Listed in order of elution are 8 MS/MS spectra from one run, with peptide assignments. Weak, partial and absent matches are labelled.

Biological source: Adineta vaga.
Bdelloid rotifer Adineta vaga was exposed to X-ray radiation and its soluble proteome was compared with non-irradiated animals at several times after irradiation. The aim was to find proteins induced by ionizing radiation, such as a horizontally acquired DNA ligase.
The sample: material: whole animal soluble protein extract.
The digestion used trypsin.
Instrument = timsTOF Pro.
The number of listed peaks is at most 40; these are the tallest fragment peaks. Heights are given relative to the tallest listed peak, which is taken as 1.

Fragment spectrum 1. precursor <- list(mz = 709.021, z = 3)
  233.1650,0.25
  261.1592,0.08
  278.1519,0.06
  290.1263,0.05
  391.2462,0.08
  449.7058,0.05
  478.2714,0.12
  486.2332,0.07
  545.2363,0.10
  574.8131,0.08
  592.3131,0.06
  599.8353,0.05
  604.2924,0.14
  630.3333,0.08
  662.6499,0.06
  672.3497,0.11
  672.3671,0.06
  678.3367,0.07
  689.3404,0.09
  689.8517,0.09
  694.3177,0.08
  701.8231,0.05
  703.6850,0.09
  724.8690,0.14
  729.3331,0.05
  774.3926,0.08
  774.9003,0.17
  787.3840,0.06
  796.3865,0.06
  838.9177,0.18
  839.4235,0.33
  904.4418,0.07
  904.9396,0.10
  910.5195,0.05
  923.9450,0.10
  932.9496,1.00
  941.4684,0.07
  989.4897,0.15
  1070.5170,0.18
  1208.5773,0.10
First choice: FLGMEVAGIHETTFNSIMK
How sure: 99%
Not ruled out: none found
Cleavage: one end was not made by the enzyme; Order taken from the database: G8-I9, T12-F14, S16-I17, M18-K19
Peak assignments:
  233.1650,0.25 [a2]
  261.1592,0.08 [b2]
  278.1519,0.06 [y2]
  290.1263,0.05 [?]
  391.2462,0.08 [?]
  449.7058,0.05 [?]
  478.2714,0.12 [y4]
  486.2332,0.07 [?]
  545.2363,0.10 [?]
  574.8131,0.08 [?]
  592.3131,0.06 [y5]
  599.8353,0.05 [?]
  604.2924,0.14 [y10 2+]
  630.3333,0.08 [?]
  662.6499,0.06 [?]
  672.3497,0.11 [?]
  672.3671,0.06 [?]
  678.3367,0.07 [?]
  689.3404,0.09 [y12 2+]
  689.8517,0.09 [?]
  694.3177,0.08 [?]
  701.8231,0.05 [?]
  703.6850,0.09 [?]
  724.8690,0.14 [y13 2+]
  729.3331,0.05 [?]
  774.3926,0.08 [y14 2+]
  774.9003,0.17 [?]
  787.3840,0.06 [b8-H2O]
  796.3865,0.06 [?]
  838.9177,0.18 [y15 2+]
  839.4235,0.33 [y15 2+ 13C]
  904.4418,0.07 [y16 2+]
  904.9396,0.10 [y16 2+ 13C]
  910.5195,0.05 [?]
  923.9450,0.10 [y17-H2O 2+]
  932.9496,1.00 [y17 2+]
  941.4684,0.07 [y8]
  989.4897,0.15 [y18 2+]
  1070.5170,0.18 [y9]
  1208.5773,0.10 [?]

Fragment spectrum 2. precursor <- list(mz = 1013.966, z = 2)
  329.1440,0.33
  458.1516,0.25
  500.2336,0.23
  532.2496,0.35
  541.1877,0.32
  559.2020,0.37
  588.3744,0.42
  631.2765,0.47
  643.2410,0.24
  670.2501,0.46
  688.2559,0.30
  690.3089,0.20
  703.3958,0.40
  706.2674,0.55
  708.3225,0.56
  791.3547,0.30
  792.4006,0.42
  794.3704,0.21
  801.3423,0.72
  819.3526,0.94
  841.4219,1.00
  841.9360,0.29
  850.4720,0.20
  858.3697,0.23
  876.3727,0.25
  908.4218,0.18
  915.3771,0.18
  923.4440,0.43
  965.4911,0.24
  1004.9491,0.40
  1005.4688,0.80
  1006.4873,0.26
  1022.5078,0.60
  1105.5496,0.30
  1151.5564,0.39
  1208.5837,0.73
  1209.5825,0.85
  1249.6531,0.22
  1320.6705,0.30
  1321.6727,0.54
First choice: STN[-17.0265]GDTFLGGEDFDNTLLK
How sure: 70%
Not ruled out: anything else (prob. 30%)
Peak assignments:
  329.1440,0.33 [?]
  458.1516,0.25 [b5]
  500.2336,0.23 [?]
  532.2496,0.35 [?]
  541.1877,0.32 [b6-H2O]
  559.2020,0.37 [b6]
  588.3744,0.42 [y5]
  631.2765,0.47 [?]
  643.2410,0.24 [?]
  670.2501,0.46 [?]
  688.2559,0.30 [b7-H2O]
  690.3089,0.20 [?]
  703.3958,0.40 [y6]
  706.2674,0.55 [b7]
  708.3225,0.56 [?]
  791.3547,0.30 [a8]
  792.4006,0.42 [?]
  794.3704,0.21 [?]
  801.3423,0.72 [b8-H2O]
  819.3526,0.94 [b8]
  841.4219,1.00 [?]
  841.9360,0.29 [?]
  850.4720,0.20 [y7]
  858.3697,0.23 [b9-H2O]
  876.3727,0.25 [b9]
  908.4218,0.18 [?]
  915.3771,0.18 [b10-H2O]
  923.4440,0.43 [?]
  965.4911,0.24 [y8]
  1004.9491,0.40 [parent-H2O 2+]
  1005.4688,0.80 [parent-NH3 2+]
  1006.4873,0.26 [?]
  1022.5078,0.60 [?]
  1105.5496,0.30 [?]
  1151.5564,0.39 [y10]
  1208.5837,0.73 [y11]
  1209.5825,0.85 [y11 13C]
  1249.6531,0.22 [?]
  1320.6705,0.30 [?]
  1321.6727,0.54 [y12]

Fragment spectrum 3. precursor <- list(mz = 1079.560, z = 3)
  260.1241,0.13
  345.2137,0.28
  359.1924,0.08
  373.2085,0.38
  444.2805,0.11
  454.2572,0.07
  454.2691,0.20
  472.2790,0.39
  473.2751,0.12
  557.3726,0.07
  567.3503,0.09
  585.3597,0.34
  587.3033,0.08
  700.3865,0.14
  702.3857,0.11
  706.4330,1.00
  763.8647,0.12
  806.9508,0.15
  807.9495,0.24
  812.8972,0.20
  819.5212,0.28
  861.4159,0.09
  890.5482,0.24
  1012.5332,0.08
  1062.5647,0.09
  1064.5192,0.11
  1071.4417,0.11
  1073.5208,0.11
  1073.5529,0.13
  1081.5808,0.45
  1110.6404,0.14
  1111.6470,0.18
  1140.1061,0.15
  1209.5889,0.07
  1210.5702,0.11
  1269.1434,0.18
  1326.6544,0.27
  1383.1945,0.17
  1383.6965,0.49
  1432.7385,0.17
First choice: TTGIVLDSGDGVTH[+57.0215]DVPIYEGYALPHAILR
How sure: 20%
Not ruled out: TTGIVLDSGD[+57.0215]GVTHDVPIYEGYALPHAILR (prob. 10%); TTGIVLDSGDGVTHD[+57.0215]VPIYEGYALPHAILR (prob. 5%); anything else (prob. 65%)
Peak assignments for the first candidate:
  260.1241,0.13 [b3]
  345.2137,0.28 [y6-NH3 2+]
  359.1924,0.08 [?]
  373.2085,0.38 [b4]
  444.2805,0.11 [a5]
  454.2572,0.07 [?]
  454.2691,0.20 [b5-H2O]
  472.2790,0.39 [b5]
  473.2751,0.12 [internal-VPIY]
  557.3726,0.07 [?]
  567.3503,0.09 [b6-H2O]
  585.3597,0.34 [b6]
  587.3033,0.08 [?]
  700.3865,0.14 [b7]
  702.3857,0.11 [?]
  706.4330,1.00 [y6]
  763.8647,0.12 [?]
  806.9508,0.15 [y14 2+]
  807.9495,0.24 [?]
  812.8972,0.20 [b16 2+]
  819.5212,0.28 [y7]
  861.4159,0.09 [b17 2+]
  890.5482,0.24 [y8]
  1012.5332,0.08 [?]
  1062.5647,0.09 [?]
  1064.5192,0.11 [?]
  1071.4417,0.11 [?]
  1073.5208,0.11 [?]
  1073.5529,0.13 [parent-H2O 3+]
  1081.5808,0.45 [?]
  1110.6404,0.14 [y10]
  1111.6470,0.18 [y10 13C]
  1140.1061,0.15 [?]
  1209.5889,0.07 [b23 2+]
  1210.5702,0.11 [?]
  1269.1434,0.18 [y23 2+]
  1326.6544,0.27 [y24 2+]
  1383.1945,0.17 [b26 2+]
  1383.6965,0.49 [b26 2+ 13C]
  1432.7385,0.17 [y26 2+]

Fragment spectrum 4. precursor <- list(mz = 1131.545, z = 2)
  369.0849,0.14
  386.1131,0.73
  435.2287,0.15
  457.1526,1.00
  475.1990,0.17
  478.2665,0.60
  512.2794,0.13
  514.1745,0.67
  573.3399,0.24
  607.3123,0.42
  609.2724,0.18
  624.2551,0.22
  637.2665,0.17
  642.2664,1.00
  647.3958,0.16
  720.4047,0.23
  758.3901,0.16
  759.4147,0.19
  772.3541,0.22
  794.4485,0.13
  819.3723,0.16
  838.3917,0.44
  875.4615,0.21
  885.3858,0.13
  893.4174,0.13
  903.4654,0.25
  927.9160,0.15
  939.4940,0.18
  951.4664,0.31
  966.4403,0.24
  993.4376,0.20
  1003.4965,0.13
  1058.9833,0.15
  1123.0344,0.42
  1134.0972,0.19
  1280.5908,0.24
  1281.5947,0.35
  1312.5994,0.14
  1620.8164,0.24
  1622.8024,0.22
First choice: C[+57.0215]N[-17.0265]QAGKPVIC[+57.0215]ATQMLESMIK
How sure: 25%
Not ruled out: C[+57.0215]NQ[-17.0265]AGKPVIC[+57.0215]ATQMLESMIK (prob. 15%); anything else (prob. 60%)
Peak assignments for the first candidate:
  369.0849,0.14 [b3-NH3]
  386.1131,0.73 [b3]
  435.2287,0.15 [?]
  457.1526,1.00 [b4]
  475.1990,0.17 [?]
  478.2665,0.60 [y4]
  512.2794,0.13 [?]
  514.1745,0.67 [b5]
  573.3399,0.24 [?]
  607.3123,0.42 [y5]
  609.2724,0.18 [?]
  624.2551,0.22 [b6-H2O]
  637.2665,0.17 [?]
  642.2664,1.00 [b6]
  647.3958,0.16 [?]
  720.4047,0.23 [y6]
  758.3901,0.16 [?]
  759.4147,0.19 [?]
  772.3541,0.22 [?]
  794.4485,0.13 [?]
  819.3723,0.16 [b15-H2O 2+]
  838.3917,0.44 [b8]
  875.4615,0.21 [?]
  885.3858,0.13 [?]
  893.4174,0.13 [?]
  903.4654,0.25 [y16 2+]
  927.9160,0.15 [b17-NH3 2+]
  939.4940,0.18 [?]
  951.4664,0.31 [b9]
  966.4403,0.24 [?]
  993.4376,0.20 [b18-NH3 2+]
  1003.4965,0.13 [?]
  1058.9833,0.15 [?]
  1123.0344,0.42 [parent-NH3 2+]
  1134.0972,0.19 [?]
  1280.5908,0.24 [?]
  1281.5947,0.35 [?]
  1312.5994,0.14 [?]
  1620.8164,0.24 [y14]
  1622.8024,0.22 [?]

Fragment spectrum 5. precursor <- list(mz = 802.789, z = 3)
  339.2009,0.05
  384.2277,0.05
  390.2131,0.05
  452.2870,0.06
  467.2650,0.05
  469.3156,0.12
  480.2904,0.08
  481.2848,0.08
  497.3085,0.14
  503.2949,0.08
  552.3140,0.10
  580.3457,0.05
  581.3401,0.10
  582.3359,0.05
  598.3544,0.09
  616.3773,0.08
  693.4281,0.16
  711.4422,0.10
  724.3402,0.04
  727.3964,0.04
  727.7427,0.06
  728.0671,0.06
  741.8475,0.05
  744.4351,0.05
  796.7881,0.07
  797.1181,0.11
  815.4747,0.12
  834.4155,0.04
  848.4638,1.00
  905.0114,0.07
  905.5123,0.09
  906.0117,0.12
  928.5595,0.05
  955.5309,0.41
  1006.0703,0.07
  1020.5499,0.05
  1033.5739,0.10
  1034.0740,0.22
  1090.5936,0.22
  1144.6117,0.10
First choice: LLNGVTIPQGGVLPHIN[+0.9840]QFLFK
How sure: 50%
Not ruled out: LLNGVTIPQGGVLPHINQ[+0.9840]FLFK (prob. 30%); anything else (prob. 20%)
Peak assignments for the first candidate:
  339.2009,0.05 [internal-IPQ]
  384.2277,0.05 [?]
  390.2131,0.05 [?]
  452.2870,0.06 [?]
  467.2650,0.05 [?]
  469.3156,0.12 [a5]
  480.2904,0.08 [?]
  481.2848,0.08 [?]
  497.3085,0.14 [b5]
  503.2949,0.08 [?]
  552.3140,0.10 [internal-PQGGVL]
  580.3457,0.05 [b6-H2O]
  581.3401,0.10 [?]
  582.3359,0.05 [?]
  598.3544,0.09 [b6]
  616.3773,0.08 [?]
  693.4281,0.16 [b7-H2O]
  711.4422,0.10 [b7]
  724.3402,0.04 [?]
  727.3964,0.04 [y13-NH3 2+]
  727.7427,0.06 [?]
  728.0671,0.06 [?]
  741.8475,0.05 [?]
  744.4351,0.05 [?]
  796.7881,0.07 [parent-H2O 3+]
  797.1181,0.11 [parent-NH3 3+]
  815.4747,0.12 [?]
  834.4155,0.04 [?]
  848.4638,1.00 [y15 2+]
  905.0114,0.07 [y16 2+]
  905.5123,0.09 [y16 2+ 13C]
  906.0117,0.12 [y16 2+ 13C2]
  928.5595,0.05 [?]
  955.5309,0.41 [y17 2+]
  1006.0703,0.07 [?]
  1020.5499,0.05 [?]
  1033.5739,0.10 [y19 2+]
  1034.0740,0.22 [y19 2+ 13C]
  1090.5936,0.22 [y20 2+]
  1144.6117,0.10 [y9]

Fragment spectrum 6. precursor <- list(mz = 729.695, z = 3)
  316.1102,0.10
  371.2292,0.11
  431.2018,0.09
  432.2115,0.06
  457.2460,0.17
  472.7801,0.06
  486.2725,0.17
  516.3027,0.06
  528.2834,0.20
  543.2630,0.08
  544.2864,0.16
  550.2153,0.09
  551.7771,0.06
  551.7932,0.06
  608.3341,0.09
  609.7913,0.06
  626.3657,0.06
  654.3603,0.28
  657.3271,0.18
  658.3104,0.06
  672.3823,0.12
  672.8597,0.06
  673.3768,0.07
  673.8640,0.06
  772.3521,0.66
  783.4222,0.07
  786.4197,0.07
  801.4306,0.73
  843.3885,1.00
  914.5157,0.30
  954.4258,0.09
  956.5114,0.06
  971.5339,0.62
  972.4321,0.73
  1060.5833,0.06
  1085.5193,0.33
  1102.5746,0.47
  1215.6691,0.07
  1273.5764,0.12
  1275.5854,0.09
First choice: no peptide assigned

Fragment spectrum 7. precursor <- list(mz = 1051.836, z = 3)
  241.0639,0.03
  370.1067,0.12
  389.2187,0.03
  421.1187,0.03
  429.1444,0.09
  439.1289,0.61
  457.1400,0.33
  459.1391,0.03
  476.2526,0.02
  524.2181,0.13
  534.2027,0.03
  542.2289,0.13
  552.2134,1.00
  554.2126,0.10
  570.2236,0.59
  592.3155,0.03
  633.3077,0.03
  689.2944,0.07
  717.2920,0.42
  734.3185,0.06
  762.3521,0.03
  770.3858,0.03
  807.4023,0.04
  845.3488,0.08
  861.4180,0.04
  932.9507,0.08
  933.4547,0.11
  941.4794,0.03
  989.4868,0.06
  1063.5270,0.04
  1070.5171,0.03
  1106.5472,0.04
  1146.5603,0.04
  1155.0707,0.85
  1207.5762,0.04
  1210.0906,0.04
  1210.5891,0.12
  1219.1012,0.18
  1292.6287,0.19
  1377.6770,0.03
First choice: C[+39.9949]PESLFQPSFLGMEVAGIHETTFNSIMK
How sure: 75%
Not ruled out: anything else (prob. 25%)
Peak assignments:
  241.0639,0.03 [b2]
  370.1067,0.12 [b3]
  389.2187,0.03 [internal-LFQ]
  421.1187,0.03 [?]
  429.1444,0.09 [a4]
  439.1289,0.61 [b4-H2O]
  457.1400,0.33 [b4]
  459.1391,0.03 [?]
  476.2526,0.02 [internal-SLFQ]
  524.2181,0.13 [?]
  534.2027,0.03 [?]
  542.2289,0.13 [a5]
  552.2134,1.00 [b5-H2O]
  554.2126,0.10 [?]
  570.2236,0.59 [b5]
  592.3155,0.03 [y5]
  633.3077,0.03 [internal-PSFLGM]
  689.2944,0.07 [a6]
  717.2920,0.42 [b6]
  734.3185,0.06 [?]
  762.3521,0.03 [?]
  770.3858,0.03 [?]
  807.4023,0.04 [?]
  845.3488,0.08 [b7]
  861.4180,0.04 [?]
  932.9507,0.08 [y17 2+]
  933.4547,0.11 [y17 2+ 13C]
  941.4794,0.03 [y8]
  989.4868,0.06 [y18 2+]
  1063.5270,0.04 [?]
  1070.5171,0.03 [y9]
  1106.5472,0.04 [y20 2+]
  1146.5603,0.04 [y21-NH3 2+]
  1155.0707,0.85 [y21 2+]
  1207.5762,0.04 [y10]
  1210.0906,0.04 [y22-H2O 2+]
  1210.5891,0.12 [y22-NH3 2+]
  1219.1012,0.18 [y22 2+]
  1292.6287,0.19 [y23 2+]
  1377.6770,0.03 [y12]

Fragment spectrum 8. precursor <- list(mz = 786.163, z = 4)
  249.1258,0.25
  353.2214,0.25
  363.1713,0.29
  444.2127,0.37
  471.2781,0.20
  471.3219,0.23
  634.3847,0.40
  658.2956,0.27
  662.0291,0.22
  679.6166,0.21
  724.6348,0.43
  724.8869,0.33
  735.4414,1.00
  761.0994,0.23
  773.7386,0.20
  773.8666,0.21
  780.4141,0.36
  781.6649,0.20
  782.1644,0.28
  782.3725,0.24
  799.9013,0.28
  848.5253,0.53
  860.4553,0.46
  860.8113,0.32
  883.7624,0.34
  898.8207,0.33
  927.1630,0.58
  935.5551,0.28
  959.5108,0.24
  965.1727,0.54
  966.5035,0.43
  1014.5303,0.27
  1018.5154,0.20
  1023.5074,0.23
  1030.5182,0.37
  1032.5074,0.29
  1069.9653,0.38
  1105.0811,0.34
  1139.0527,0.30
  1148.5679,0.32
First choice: TFNSVE[+14.0157]IKPEMVGHYLGE[+14.0157]FSITYKPVK
How sure: 10%
Not ruled out: TFNSVE[+14.0157]IKPE[+14.0157]MVGHYLGEFSITYKPVK (prob. 10%); anything else (prob. 80%)
Peak assignments for the first candidate:
  249.1258,0.25 [b2]
  353.2214,0.25 [?]
  363.1713,0.29 [b3]
  444.2127,0.37 [internal-NSVE[+14.0157]]
  471.2781,0.20 [?]
  471.3219,0.23 [y4]
  634.3847,0.40 [y5]
  658.2956,0.27 [?]
  662.0291,0.22 [?]
  679.6166,0.21 [?]
  724.6348,0.43 [?]
  724.8869,0.33 [?]
  735.4414,1.00 [y6]
  761.0994,0.23 [?]
  773.7386,0.20 [?]
  773.8666,0.21 [?]
  780.4141,0.36 [?]
  781.6649,0.20 [parent-H2O 4+]
  782.1644,0.28 [?]
  782.3725,0.24 [?]
  799.9013,0.28 [?]
  848.5253,0.53 [y7]
  860.4553,0.46 [?]
  860.8113,0.32 [?]
  883.7624,0.34 [?]
  898.8207,0.33 [?]
  927.1630,0.58 [y24 3+]
  935.5551,0.28 [y8]
  959.5108,0.24 [?]
  965.1727,0.54 [y25 3+]
  966.5035,0.43 [?]
  1014.5303,0.27 [?]
  1018.5154,0.20 [?]
  1023.5074,0.23 [?]
  1030.5182,0.37 [b18 2+]
  1032.5074,0.29 [?]
  1069.9653,0.38 [?]
  1105.0811,0.34 [y19 2+]
  1139.0527,0.30 [b20-NH3 2+]
  1148.5679,0.32 [?]